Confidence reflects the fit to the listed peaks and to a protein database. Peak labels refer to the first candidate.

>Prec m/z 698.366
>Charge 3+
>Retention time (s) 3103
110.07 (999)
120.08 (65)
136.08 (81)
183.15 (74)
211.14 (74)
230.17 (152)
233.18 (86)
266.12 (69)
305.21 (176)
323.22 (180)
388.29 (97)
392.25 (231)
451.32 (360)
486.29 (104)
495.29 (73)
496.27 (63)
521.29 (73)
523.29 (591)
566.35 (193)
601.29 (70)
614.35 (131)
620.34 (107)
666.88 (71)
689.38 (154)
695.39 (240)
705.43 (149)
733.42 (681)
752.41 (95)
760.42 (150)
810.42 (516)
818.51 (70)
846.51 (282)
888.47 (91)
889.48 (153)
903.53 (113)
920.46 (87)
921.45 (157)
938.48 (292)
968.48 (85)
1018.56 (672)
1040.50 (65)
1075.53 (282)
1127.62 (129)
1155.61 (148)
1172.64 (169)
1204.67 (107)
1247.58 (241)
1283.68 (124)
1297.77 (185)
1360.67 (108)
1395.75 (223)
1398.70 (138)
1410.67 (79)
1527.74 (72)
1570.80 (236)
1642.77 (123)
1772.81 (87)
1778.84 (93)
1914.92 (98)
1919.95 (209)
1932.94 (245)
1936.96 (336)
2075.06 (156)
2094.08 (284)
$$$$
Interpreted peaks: 451.32 (y1) | 566.35 (y2) | 695.39 (y3) | 810.42 (y4) | 938.48 (y5) | 1075.53 (y6) | 1247.58 (y8) | 1360.67 (y9) | 1570.80 (y11) | 392.25 (b1) | 523.29 (b2) | 620.34 (b3) | 733.42 (b4) | 846.51 (b5) | 903.53 (b6) | 1018.56 (b7) | 1155.61 (b8) | 1283.68 (b9) | 1398.70 (b10) | 1527.74 (b11) | 1642.77 (b12) | 920.46 (y5-H2O) | 921.45 (y5-NH3) | 495.29 (a2) | 705.43 (a4) | 818.51 (a5) | 1127.62 (a8) | 183.15 (internal-PL-CO) | 211.14 (internal-PL) | 266.12 (internal-HQ) | 496.27 (internal-PLIGD) | 110.07 (immonium H) | 305.21 (tag ion)
Putative peptide: (+304.21)-SMPLIGDHQDEDK(+304.21)
Confidence: confident, 99%
Calculated monoisotopic mass: 2092.0756 Da
Bonds covered: 12 of 12
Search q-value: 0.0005
Protein match: Synapsin-1 (Syn1, P09951)
Location: 391-403
Termini: one end was not made by the enzyme
Order taken from the database: none

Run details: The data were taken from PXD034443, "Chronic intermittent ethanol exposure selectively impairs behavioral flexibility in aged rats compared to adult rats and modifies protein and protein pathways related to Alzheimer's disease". Origin (species): Rattus norvegicus. Conditions of this sample: material: hippocampus; time: young adult (8 weeks old at start); tmt mix: ethanol gavage and water gavage rats; fraction: 24. Peptides were produced with trypsin as the protease. Acquisition instrument: Q Exactive HF.